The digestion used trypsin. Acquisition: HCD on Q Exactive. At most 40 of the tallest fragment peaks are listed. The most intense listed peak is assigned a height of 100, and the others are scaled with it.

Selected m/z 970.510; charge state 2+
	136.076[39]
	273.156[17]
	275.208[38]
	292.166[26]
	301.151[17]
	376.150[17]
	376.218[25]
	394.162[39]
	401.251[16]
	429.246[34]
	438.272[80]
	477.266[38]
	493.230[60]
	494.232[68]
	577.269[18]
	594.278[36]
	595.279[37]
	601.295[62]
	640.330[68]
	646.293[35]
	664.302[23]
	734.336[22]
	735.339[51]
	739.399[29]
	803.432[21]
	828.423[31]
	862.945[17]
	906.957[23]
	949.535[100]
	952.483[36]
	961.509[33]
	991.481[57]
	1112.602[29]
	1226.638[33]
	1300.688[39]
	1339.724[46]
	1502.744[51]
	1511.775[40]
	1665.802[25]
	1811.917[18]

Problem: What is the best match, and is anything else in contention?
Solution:
- KSGGVGDLNYPLVSDYKK (high, 99%)

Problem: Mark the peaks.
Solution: 275.208 y2+, 438.272 y3+, 640.330 y5+, 739.399 y6+, 949.535 y8+, 1112.602 y9+, 1226.638 y10+, 1339.724 y11+, 1511.775 y13+, 862.945 y16++, 1811.917 y17+, 273.156 b3+, 429.246 b5+, 601.295 b7+, 828.423 b9+, 991.481 b10+, 1300.688 b13+, 1502.744 b15+, 1665.802 b16+, 401.251 a5+, 961.509 precursor-H2O++, 292.166 int(YK), 301.151 int(SGGV), 136.076 immonium Y

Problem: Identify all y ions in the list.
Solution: y2, y3, y5, y6, y8, y9, y10, y11, y13, y16 and y17.